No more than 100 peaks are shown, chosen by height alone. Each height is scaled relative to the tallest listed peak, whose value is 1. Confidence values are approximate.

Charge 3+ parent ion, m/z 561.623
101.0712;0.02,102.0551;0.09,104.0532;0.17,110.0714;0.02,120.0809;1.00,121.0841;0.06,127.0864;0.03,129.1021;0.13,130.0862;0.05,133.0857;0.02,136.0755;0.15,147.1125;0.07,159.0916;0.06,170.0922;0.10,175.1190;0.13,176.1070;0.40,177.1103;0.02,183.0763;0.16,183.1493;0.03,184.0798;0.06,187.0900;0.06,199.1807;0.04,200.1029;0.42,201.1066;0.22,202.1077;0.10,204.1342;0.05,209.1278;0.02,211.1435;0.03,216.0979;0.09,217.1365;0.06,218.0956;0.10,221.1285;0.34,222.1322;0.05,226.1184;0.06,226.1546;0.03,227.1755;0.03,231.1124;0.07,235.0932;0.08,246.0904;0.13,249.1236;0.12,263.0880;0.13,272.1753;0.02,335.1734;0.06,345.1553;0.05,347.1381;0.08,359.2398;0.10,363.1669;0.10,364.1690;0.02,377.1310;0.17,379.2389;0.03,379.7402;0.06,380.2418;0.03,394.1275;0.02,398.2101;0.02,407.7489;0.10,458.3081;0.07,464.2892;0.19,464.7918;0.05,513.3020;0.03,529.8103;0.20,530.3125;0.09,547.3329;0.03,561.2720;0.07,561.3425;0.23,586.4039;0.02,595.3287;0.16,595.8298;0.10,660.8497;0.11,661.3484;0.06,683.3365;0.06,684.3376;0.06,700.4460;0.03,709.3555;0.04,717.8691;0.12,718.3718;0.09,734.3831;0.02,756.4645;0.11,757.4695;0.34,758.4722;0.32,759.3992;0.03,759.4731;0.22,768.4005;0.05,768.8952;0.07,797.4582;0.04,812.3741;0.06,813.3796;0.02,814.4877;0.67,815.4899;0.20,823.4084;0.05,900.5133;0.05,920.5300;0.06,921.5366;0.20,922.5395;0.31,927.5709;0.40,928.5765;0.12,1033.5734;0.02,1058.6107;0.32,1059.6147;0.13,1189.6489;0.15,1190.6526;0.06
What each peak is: 175.1190 [y1], 359.2398 [y3], 458.3081 [y4], 586.4039 [y5], 700.4460 [y6], 757.4695 [y7], 379.2389 [y7++], 814.4877 [y8], 407.7489 [y8++], 927.5709 [y9], 464.2892 [y9++], 1058.6107 [y10], 529.8103 [y10++], 1189.6489 [y11], 595.3287 [y11++], 660.8497 [y12++], 717.8691 [y13++], 768.4005 [y14++], 249.1236 [b2], 363.1669 [b3], 797.4582 [y8-NH3], 709.3555 [y13-NH3++], 759.3992 [y14-H2O++], 231.1124 [b2-H2O], 345.1553 [b3-H2O], 221.1285 [a2], 335.1734 [a3], 216.0979 [internal-TN], 218.0956 [internal-NM-CO], 235.0932 [internal-MM-CO], 246.0904 [internal-NM], 263.0880 [internal-MM], 347.1381 [internal-TNM], 377.1310 [internal-NMM], 394.1275 [internal-MMM], 104.0532 [Imm-M], 120.0809 [Imm-F], 121.0841 [Imm-F iso1], 222.1322 [a2 iso1], 364.1690 [b3 iso1], 464.7918 [y9++ iso1], 530.3125 [y10++ iso1], 595.8298 [y11++ iso1], 661.3484 [y12++ iso1], 718.3718 [y13++ iso1], 758.4722 [y7 iso1], 759.4731 [y7 iso2], 768.8952 [y14++ iso1], 815.4899 [y8 iso1], 928.5765 [y9 iso1], 1059.6147 [y10 iso1], 1190.6526 [y11 iso1]
What it could be: {"FTNMMMIGGNKVLAR": "very strong"}
Modifications: none | Monoisotopic mass: 1681.8466 Da | Protein: Small ribosomal subunit protein uS7m (MRPS7, Q9Y2R9) | Observed mass: 1681.847 Da | Order taken from the database: L13-A14

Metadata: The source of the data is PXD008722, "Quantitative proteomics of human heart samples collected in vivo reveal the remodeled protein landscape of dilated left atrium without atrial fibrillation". Source organism: Homo sapiens. Conditions of this sample: material: right atrium biopsy; clinical group: mitral valve regurgitation; fraction: 7. Enzyme used for proteolysis: trypsin. Data were collected with HCD fragmentation on Q Exactive.